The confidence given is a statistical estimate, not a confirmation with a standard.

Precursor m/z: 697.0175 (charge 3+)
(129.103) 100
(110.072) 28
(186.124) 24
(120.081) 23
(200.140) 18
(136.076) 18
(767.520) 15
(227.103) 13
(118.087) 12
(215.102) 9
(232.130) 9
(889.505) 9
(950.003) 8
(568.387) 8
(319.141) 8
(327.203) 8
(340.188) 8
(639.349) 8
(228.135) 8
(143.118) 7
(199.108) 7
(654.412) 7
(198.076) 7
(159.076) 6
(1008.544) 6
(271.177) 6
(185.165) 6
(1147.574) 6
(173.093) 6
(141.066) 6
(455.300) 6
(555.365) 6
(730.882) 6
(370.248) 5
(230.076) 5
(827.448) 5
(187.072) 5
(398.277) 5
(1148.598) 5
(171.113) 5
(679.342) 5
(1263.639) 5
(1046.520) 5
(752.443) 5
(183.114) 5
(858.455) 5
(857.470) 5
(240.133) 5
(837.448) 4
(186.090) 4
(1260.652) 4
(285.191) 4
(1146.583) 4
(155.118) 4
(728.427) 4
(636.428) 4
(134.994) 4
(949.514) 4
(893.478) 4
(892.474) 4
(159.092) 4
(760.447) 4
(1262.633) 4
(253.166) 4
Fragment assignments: y2 +HY 319.141; y12 1262.633; y14 2+ +VV 730.882; y16 2+ +NV 837.448; b2 +AD 187.072; y18-H2O 2+ 892.474; a2 159.076; immonium H 110.072; immonium Y 136.076; y12 13C 1263.639
First choice: ADTGANVVVTGGKVADMALHY
Confidence: fairly high
Could also be: none in contention
PTMs: none
Calculated mass: 2088.0310 Da
Mass error: -0.2 ppm
Share of listed intensity explained: 16%
Cleavages seen: 5 of 20
Source protein: T-complex protein 1 subunit theta (CCT8, P50990)
Location: 284-304
Order taken from the database: A1-D2, T3-A5, N6-V7, T10-L19, H20-Y21

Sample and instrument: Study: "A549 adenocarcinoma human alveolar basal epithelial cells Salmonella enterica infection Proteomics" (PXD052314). Organisms in this study: Escherichia coli and Homo sapiens. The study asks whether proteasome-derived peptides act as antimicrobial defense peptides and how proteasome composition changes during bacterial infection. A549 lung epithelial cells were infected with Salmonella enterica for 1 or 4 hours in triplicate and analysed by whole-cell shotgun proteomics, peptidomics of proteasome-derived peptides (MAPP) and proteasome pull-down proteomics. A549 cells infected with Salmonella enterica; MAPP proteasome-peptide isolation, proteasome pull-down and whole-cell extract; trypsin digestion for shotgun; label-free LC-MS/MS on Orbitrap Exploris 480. Sample conditions: strain: A549; material: cells. Digestion: none; peptides measured without protease treatment. Acquired on Orbitrap Exploris 480 with HCD.